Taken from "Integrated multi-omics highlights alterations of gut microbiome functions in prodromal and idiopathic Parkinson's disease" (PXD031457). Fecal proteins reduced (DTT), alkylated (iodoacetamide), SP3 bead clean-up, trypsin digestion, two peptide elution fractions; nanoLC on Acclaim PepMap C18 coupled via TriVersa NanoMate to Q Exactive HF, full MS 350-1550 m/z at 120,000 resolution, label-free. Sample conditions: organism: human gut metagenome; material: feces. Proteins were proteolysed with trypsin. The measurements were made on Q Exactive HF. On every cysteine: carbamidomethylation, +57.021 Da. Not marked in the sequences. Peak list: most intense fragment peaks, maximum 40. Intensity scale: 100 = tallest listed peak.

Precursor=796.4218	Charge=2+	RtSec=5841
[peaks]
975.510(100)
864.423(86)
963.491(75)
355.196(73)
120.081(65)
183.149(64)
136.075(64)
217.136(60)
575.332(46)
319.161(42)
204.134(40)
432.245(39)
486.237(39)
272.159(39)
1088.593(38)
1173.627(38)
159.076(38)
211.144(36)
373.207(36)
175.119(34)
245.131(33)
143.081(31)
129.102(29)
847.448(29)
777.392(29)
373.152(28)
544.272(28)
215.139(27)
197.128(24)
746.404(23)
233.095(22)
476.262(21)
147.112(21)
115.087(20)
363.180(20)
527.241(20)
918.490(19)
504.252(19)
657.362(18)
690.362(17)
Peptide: SALTMIGATSNIIDGK
Probability: 0.99
Competing matches: none found
Mods: none; Error: +0.2 ppm; Matched intensity: 41%; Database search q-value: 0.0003; Measured neutral mass: 1590.829 Da
Peak assignments: 129.102 = y1-H2O, 147.112 = y1, 159.076 = b2, 204.134 = y2, 272.159 = b3, 319.161 = y3, 355.196 = b4-H2O, 373.207 = b4, 432.245 = y4, 486.237 = b5-H2O, 504.252 = b5, 746.404 = y7, 847.448 = y8, 918.490 = y9, 975.510 = y10, 1088.593 = y11
Probably co-isolated: AAASESFGYNTDPIVSSDVIGMR, charge 3, m/z 796.38; its peaks: 143.081 = b2, 175.119 = y1, 363.180 = y3, 476.262 = y4, 575.332 = y5, 690.362 = y6, 777.392 = y7, 864.423 = y8, 963.491 = y9, 1173.627 = y11